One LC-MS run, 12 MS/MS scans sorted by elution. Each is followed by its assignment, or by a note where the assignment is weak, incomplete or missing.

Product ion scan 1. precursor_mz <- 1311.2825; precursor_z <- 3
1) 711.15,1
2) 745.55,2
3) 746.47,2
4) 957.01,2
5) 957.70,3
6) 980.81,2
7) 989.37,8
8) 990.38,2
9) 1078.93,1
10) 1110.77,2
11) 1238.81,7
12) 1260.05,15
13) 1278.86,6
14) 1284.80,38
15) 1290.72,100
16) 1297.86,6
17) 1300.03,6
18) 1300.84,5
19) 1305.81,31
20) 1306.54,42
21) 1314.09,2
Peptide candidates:
- RPQYSNPPVQGEVM[+15.9949]EGADNQGAGEQGRPVRQNMYR	40%
- RPQYSNPPVQGEVMEGADNQGAGEQGRPVRQNM[+15.9949]YR	20%
Localization is not certain.
Peak annotations (first sequence): 980.81 (y(17)²⁺)

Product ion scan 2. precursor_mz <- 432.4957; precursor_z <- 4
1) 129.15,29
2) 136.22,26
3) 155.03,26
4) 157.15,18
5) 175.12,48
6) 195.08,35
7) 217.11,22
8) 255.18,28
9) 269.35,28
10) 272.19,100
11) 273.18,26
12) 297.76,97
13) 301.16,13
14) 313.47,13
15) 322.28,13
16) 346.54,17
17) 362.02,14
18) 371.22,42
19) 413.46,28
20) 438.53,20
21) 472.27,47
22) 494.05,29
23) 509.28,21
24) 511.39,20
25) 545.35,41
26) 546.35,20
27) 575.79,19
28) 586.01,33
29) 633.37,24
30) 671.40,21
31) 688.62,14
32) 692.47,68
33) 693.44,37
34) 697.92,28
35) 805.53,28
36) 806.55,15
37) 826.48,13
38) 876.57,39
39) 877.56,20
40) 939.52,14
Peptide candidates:
- GHKDAITQALFLREK	99%
Elemental formula: C77H127N23O22
Peak annotations: 129.15 (y(1)-H2O); 195.08 (b(2)); 255.18 (b(5)²⁺); 494.05 (y(8)-H2O²⁺); 509.28 (b(5)); 545.35 (y(4)); 546.35 (y(4) 13C); 692.47 (y(5)); 693.44 (y(5) 13C); 805.53 (y(6)); 806.55 (y(6) 13C); 826.48 (y(14)-H2O²⁺); 876.57 (y(7)); 877.56 (y(7) 13C)

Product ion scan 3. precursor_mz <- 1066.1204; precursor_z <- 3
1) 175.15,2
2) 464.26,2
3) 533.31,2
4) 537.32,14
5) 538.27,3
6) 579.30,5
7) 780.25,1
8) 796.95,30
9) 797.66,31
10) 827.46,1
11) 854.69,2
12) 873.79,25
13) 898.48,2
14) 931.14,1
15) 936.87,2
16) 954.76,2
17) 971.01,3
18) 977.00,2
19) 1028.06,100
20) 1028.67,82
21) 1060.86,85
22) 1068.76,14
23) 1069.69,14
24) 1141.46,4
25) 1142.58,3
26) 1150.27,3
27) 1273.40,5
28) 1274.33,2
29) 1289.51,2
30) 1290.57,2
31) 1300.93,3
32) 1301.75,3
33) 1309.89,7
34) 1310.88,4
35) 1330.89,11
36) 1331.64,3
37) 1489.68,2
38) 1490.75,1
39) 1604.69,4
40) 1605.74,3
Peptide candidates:
- DGPHGDYRGGEGPGHDFRGGDFSSSDFQSR	90%
Elemental formula: C134H186N44O49
Peak annotations: 175.15 (y(1)); 464.26 (b(5)); 537.32 (y(4)); 538.27 (y(4) 13C); 579.30 (b(6)); 796.95 (y(14)²⁺); 854.69 (y(15)²⁺); 873.79 (y(24)³⁺); 898.48 (b(8)); 954.76 (b(18)²⁺); 1028.06 (y(29)³⁺); 1028.67 (y(19)²⁺); 1068.76 (b(21)²⁺); 1141.46 (b(11)); 1150.27 (y(22)²⁺); 1273.40 (b(25)²⁺); 1289.51 (y(12)); 1290.57 (y(12) 13C); 1309.89 (y(24)²⁺); 1330.89 (b(26)²⁺); 1489.68 (b(15)); 1490.75 (b(15) 13C); 1604.69 (b(16)); 1605.74 (b(16) 13C)

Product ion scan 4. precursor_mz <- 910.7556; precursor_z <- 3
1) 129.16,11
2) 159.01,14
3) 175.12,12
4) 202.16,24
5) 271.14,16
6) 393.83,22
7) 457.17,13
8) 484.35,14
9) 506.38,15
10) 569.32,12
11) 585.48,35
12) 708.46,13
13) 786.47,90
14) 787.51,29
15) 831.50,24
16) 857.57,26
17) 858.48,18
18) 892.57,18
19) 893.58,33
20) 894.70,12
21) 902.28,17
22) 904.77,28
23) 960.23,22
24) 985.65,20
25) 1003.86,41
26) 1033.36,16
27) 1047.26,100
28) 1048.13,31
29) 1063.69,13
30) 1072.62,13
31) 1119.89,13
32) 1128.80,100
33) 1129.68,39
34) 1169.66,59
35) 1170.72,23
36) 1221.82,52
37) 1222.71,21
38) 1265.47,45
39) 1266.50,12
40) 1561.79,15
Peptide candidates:
- NSSWYSSGSRYQSAPSQAPGNTIER	99%
Elemental formula: C115H172N36O42
Peak annotations: 175.12 (y(1)); 202.16 (b(2)); 271.14 (b(3)-H2O); 393.83 (y(7)²⁺); 457.17 (b(4)-H2O); 585.48 (y(11)²⁺); 786.47 (y(7)); 787.51 (y(7) 13C); 857.57 (y(8)); 858.48 (y(8) 13C); 904.77 (precursor-H2O³⁺); 960.23 (y(18)²⁺); 985.65 (y(9)); 1003.86 (y(19)²⁺); 1047.26 (y(20)²⁺); 1072.62 (y(10)); 1128.80 (y(21)²⁺); 1169.66 (y(11)); 1170.72 (y(11) 13C); 1221.82 (y(22)²⁺); 1265.47 (y(23)²⁺); 1561.79 (b(14))

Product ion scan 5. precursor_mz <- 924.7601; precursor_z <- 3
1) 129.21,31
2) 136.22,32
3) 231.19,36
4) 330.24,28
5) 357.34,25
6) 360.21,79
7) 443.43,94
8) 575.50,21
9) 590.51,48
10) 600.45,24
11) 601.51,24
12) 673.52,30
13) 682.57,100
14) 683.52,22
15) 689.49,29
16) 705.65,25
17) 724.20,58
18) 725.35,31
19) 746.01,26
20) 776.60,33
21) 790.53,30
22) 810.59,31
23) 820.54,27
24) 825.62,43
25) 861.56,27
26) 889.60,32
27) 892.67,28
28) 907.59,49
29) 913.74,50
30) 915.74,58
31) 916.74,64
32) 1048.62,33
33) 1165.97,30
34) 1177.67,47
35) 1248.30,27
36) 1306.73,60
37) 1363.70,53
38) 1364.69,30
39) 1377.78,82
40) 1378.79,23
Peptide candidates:
- SNQLFNGHGGHIM[+15.9949]PPTQSQFGEMGGK	90%
Elemental formula: C118H178N36O38S2
Peak annotations: 129.21 (y(1)-H2O); 330.24 (b(3)); 443.43 (b(4)); 575.50 (b(11)²⁺); 590.51 (b(5)); 673.52 (y(13)-H2O²⁺); 682.57 (y(13)²⁺); 705.65 (b(13)²⁺); 1165.97 (y(22)²⁺); 1363.70 (y(13)); 1364.69 (y(13) 13C)

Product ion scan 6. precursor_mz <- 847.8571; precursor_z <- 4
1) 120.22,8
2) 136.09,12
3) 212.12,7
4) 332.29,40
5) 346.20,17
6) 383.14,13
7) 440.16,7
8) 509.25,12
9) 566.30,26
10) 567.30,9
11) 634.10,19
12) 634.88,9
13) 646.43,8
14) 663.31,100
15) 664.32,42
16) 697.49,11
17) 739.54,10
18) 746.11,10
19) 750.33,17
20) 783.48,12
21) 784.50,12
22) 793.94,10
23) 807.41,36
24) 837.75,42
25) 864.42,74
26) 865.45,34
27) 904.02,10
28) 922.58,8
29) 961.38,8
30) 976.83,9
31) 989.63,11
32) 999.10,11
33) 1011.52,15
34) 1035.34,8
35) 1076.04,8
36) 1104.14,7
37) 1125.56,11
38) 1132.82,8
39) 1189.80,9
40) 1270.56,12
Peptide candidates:
- GGSDGYGSGRGFGDGYNGYGGGPGGGNFGGSPGYGGGR	90%
Elemental formula: C143H194N46O52
Peak annotations: 120.22 (F immonium); 136.09 (Y immonium); 332.29 (y(7)²⁺); 346.20 (y(4)); 509.25 (y(5)); 566.30 (y(6)); 567.30 (y(6) 13C); 663.31 (y(7)); 664.32 (y(7) 13C); 697.49 (y(16)²⁺); 746.11 (b(16)²⁺); 750.33 (y(8)); 807.41 (y(9)); 864.42 (y(10)); 865.45 (y(10) 13C); 904.02 (b(19)-H2O²⁺); 989.63 (b(22)-H2O²⁺); 1011.52 (y(11)); 1104.14 (b(25)²⁺); 1125.56 (y(12)); 1132.82 (b(26)²⁺); 1189.80 (b(27)²⁺); 1270.56 (b(14))

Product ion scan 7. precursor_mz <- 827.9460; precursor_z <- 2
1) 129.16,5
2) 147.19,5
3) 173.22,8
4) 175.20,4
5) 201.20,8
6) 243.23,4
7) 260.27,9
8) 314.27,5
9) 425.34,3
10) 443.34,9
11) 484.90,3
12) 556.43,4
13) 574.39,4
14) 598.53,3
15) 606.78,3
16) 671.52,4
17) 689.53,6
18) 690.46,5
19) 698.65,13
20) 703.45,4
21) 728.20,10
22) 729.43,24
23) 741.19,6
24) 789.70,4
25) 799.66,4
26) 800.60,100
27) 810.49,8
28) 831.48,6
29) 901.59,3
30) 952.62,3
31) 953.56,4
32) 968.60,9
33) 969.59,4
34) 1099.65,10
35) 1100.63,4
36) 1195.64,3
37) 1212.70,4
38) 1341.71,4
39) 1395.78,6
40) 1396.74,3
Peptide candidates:
- SILEIMHKEAQDIK	99%
Elemental formula: C72H123N19O23S
Peak annotations: 129.16 (y(1)-H2O); 147.19 (y(1)); 173.22 (a(2)); 201.20 (b(2)); 243.23 (y(2)-NH3); 260.27 (y(2)); 314.27 (b(3)); 425.34 (b(4)-H2O); 443.34 (b(4)); 484.90 (y(8)²⁺); 574.39 (y(5)); 671.52 (y(11)²⁺); 698.65 (b(12)²⁺); 703.45 (y(6)); 728.20 (y(12)²⁺); 831.48 (y(7)); 952.62 (b(8)); 968.60 (y(8)); 969.59 (y(8) 13C); 1099.65 (y(9)); 1100.63 (y(9) 13C); 1195.64 (y(10)-NH3); 1212.70 (y(10)); 1341.71 (y(11)); 1395.78 (b(12)); 1396.74 (b(12) 13C)

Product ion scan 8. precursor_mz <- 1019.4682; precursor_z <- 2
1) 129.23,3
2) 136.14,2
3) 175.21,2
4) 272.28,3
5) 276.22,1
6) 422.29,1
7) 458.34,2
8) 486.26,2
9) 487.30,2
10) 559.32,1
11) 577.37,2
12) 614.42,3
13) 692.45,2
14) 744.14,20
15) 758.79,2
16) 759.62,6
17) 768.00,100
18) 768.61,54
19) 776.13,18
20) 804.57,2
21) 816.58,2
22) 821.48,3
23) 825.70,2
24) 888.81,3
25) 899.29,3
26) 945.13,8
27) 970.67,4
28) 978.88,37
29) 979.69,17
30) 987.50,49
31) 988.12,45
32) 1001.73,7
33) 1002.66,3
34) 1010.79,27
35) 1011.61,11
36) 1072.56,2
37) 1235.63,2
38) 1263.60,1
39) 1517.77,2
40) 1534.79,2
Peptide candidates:
- QM[+15.9949]LDPANYGTGMERWPR	90%
Elemental formula: C87H132N26O27S2
Peak annotations: 136.14 (Y immonium); 175.21 (y(1)); 272.28 (y(2)); 276.22 (b(2)); 458.34 (y(3)); 486.26 (b(4)-H2O); 614.42 (y(4)); 768.00 (y(13)²⁺); 825.70 (y(14)²⁺); 1010.79 (precursor-H2O²⁺); 1072.56 (y(9)-NH3)

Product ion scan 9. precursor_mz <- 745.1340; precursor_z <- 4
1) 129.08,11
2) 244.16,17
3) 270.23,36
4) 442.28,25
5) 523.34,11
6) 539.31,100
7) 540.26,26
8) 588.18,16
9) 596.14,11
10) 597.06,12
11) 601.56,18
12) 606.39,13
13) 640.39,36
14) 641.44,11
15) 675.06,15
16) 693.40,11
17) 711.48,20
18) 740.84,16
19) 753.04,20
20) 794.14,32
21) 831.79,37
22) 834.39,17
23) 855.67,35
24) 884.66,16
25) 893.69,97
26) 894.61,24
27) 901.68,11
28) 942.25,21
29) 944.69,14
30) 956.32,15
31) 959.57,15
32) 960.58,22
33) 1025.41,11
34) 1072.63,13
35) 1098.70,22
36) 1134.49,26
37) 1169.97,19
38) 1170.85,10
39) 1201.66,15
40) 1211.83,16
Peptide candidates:
- VSAGRGSISSGLEFVSHNPPSEAATPPVAR	90%
Elemental formula: C128H205N39O43
Peak annotations: 270.23 (y(5)²⁺); 442.28 (y(4)); 539.31 (y(5)); 540.26 (y(5) 13C); 596.14 (b(18)³⁺); 597.06 (y(12)²⁺); 601.56 (b(13)²⁺); 640.39 (y(6)); 641.44 (y(6) 13C); 675.06 (b(14)²⁺); 693.40 (y(7)-H2O); 711.48 (y(7)); 740.84 (precursor-H2O⁴⁺); 893.69 (b(18)²⁺); 942.25 (b(19)²⁺); 944.69 (y(18)-H2O²⁺); 959.57 (b(11)); 1072.63 (b(12)); 1098.70 (b(22)²⁺); 1134.49 (b(23)²⁺); 1169.97 (b(24)²⁺); 1201.66 (b(13))

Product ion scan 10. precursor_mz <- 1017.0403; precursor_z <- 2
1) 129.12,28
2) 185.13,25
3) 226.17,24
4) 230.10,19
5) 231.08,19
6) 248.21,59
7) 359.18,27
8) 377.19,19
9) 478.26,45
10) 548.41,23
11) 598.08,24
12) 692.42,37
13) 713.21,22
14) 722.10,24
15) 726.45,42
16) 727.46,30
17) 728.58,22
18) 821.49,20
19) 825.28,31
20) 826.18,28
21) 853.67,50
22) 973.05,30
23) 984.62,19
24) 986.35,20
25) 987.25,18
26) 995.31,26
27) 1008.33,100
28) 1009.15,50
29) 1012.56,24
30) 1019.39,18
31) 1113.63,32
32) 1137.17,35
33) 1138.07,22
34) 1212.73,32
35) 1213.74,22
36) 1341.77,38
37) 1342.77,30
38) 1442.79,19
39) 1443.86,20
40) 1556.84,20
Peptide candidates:
- VIDLTRNEATVETLTETK	99%
Elemental formula: C86H149N23O33
Peak annotations: 129.12 (y(1)-H2O); 185.13 (a(2)); 230.10 (y(2)-H2O); 231.08 (y(2)-NH3); 248.21 (y(2)); 359.18 (y(3)-H2O); 377.19 (y(3)); 478.26 (y(4)); 692.42 (y(6)); 722.10 (b(13)²⁺); 821.49 (y(7)); 853.67 (y(15)²⁺); 984.62 (a(9)); 1008.33 (precursor-H2O²⁺); 1012.56 (b(9)); 1113.63 (b(10)); 1212.73 (b(11)); 1213.74 (b(11) 13C); 1341.77 (b(12)); 1342.77 (b(12) 13C); 1442.79 (b(13)); 1443.86 (b(13) 13C)

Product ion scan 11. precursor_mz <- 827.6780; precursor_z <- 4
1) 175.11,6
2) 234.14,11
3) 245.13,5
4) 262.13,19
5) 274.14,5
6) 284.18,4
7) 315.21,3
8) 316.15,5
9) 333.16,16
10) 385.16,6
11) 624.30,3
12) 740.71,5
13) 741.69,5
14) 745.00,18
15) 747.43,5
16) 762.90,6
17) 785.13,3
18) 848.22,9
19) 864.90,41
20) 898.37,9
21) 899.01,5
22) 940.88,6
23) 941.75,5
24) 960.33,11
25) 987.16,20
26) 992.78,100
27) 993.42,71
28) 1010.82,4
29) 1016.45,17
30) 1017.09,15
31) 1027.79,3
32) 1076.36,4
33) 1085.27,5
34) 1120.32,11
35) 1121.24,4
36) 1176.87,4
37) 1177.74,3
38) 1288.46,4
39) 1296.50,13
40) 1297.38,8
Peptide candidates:
- NFAPGETPAAIANSSGQPYQPLREVLPGNRR	90%
Elemental formula: C144H227N45O45
Peak annotations: 175.11 (y(1)); 234.14 (a(2)); 245.13 (b(2)-NH3); 262.13 (b(2)); 315.21 (b(3)-H2O); 316.15 (b(3)-NH3); 333.16 (b(3)); 848.22 (y(14)²⁺); 864.90 (y(24)³⁺); 898.37 (y(25)³⁺); 960.33 (y(27)³⁺); 992.78 (y(28)³⁺ or b(20)-H2O²⁺); 1016.45 (y(29)³⁺); 1027.79 (y(18)²⁺); 1120.32 (y(20)²⁺); 1176.87 (y(21)²⁺); 1296.50 (y(24)²⁺)

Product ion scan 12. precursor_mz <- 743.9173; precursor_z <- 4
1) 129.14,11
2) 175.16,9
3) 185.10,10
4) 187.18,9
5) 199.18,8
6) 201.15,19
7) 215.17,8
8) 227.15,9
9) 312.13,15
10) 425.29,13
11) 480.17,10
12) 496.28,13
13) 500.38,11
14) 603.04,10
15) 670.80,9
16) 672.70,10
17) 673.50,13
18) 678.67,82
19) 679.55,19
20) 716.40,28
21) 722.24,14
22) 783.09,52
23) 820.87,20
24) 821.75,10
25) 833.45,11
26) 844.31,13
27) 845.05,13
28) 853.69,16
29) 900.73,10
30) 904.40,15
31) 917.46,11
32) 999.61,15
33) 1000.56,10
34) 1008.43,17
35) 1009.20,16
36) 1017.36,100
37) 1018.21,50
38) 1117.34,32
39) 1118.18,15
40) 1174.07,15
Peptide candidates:
- EVTLALLSLPETHLVTQQPTKSPGKER	90%
Elemental formula: C131H222N36O42
Peak annotations: 175.16 (y(1)); 201.15 (a(2)); 312.13 (b(3)-H2O); 425.29 (b(4)-H2O); 496.28 (b(5)-H2O); 500.38 (y(9)²⁺); 603.04 (y(16)³⁺); 673.50 (y(6)); 678.67 (y(18)³⁺); 716.40 (y(19)³⁺); 783.09 (y(21)³⁺); 853.69 (y(15)²⁺); 904.40 (y(16)²⁺); 999.61 (y(9)); 1000.56 (y(9) 13C); 1017.36 (y(18)²⁺); 1117.34 (y(20)²⁺); 1174.07 (y(21)²⁺)

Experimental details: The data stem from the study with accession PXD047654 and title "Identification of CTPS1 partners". The sample comes from Homo sapiens. The study asks which proteins associate with the CTP synthetase CTPS1. GFP-tagged CTPS1 or GFP alone was stably expressed in CTPS1-knockout HEK293T cells and pulled down with anti-GFP beads for interactor identification by LC-MS/MS, with four independent samples per bait. Experimental condition: strain: HEK293T; material: cells; extract: GFP-Trap immunoprecipitate, on-bead tryptic digest. Proteolysis was carried out with trypsin. Spectra from Orbitrap Fusion, fragmentation method HCD. Fragment tolerance: 0.5 m/z.